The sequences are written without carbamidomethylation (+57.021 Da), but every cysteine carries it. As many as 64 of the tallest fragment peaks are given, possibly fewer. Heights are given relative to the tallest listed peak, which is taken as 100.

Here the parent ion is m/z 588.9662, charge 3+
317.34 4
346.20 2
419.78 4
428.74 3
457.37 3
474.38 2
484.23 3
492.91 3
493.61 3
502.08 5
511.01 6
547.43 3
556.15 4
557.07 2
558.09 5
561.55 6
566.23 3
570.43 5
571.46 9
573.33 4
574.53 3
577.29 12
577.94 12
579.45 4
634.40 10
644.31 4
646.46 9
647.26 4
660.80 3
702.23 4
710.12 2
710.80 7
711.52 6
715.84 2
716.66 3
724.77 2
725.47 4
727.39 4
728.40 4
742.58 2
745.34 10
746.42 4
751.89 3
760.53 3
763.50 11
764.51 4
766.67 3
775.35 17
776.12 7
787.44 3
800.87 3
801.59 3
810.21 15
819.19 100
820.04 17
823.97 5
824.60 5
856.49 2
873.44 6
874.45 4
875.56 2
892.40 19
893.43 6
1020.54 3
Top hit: KSEEVATKEESTEAVK [high, 99%]
Monoisotopic mass: 1763.8789 Da; Mass error: -1.2 ppm; Matched intensity: 53%; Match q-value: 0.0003; Residues whose order the peaks leave open: S11-K16
Ion assignments:
317.34 4 ?
346.20 2 ?
419.78 4 ?
428.74 3 ?
457.37 3 ?
474.38 2 ?
484.23 3 ?
492.91 3 ?
493.61 3 ?
502.08 5 ?
511.01 6 ?
547.43 3 ?
556.15 4 ?
557.07 2 ?
558.09 5 ?
561.55 6 ?
566.23 3 b_10²⁺
570.43 5 ?
571.46 9 ?
573.33 4 b_5
574.53 3 ?
577.29 12 ?
577.94 12 ?
579.45 4 ?
634.40 10 y_6
644.31 4 b_6
646.46 9 y_12²⁺
647.26 4 ?
660.80 3 ?
702.23 4 ?
710.12 2 ?
710.80 7 y_13²⁺
711.52 6 ?
715.84 2 ?
716.66 3 ?
724.77 2 ?
725.47 4 ?
727.39 4 ?
728.40 4 ?
742.58 2 ?
745.34 10 b_7
746.42 4 ?
751.89 3 ?
760.53 3 ?
763.50 11 y_7
764.51 4 y_7+i
766.67 3 ?
775.35 17 y_14²⁺
776.12 7 ?
787.44 3 ?
800.87 3 ?
801.59 3 ?
810.21 15 b_15²⁺ or y_15-H2O²⁺
819.19 100 y_15²⁺
820.04 17 ?
823.97 5 ?
824.60 5 ?
856.49 2 ?
873.44 6 b_8
874.45 4 b_8+i
875.56 2 ?
892.40 19 y_8
893.43 6 y_8+i
1020.54 3 y_9

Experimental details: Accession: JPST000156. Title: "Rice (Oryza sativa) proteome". Sample: Oryza sativa. The sample: material: undifferentiated cultured cells; extract: tryptic digest. The sample was digested using trypsin. Data were collected on LTQ Orbitrap. Fragment masses are of low resolution, good to about 0.5 m/z.